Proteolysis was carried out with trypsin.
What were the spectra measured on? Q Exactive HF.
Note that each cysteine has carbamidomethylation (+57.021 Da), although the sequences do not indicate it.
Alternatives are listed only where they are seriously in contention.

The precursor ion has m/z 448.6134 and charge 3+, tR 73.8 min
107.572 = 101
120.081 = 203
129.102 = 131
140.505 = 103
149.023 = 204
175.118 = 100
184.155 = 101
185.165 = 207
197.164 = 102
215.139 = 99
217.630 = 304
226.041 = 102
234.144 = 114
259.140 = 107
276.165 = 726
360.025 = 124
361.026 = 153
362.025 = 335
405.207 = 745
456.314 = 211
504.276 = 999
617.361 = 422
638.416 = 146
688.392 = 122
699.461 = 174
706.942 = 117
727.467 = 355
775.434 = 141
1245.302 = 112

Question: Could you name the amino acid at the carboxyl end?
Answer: Arginine (R)

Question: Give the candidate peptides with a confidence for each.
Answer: KITLLSALVETR 99%

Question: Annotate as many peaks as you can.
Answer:
mz,ion
175.118,y1+
215.139,int. IT
259.140,y2-NH3+
276.165,y2+
405.207,y3+
456.314,b4+
504.276,y4+
617.361,y5+
638.416,b6-H2O+
688.392,y6+
727.467,b7+
775.434,y7+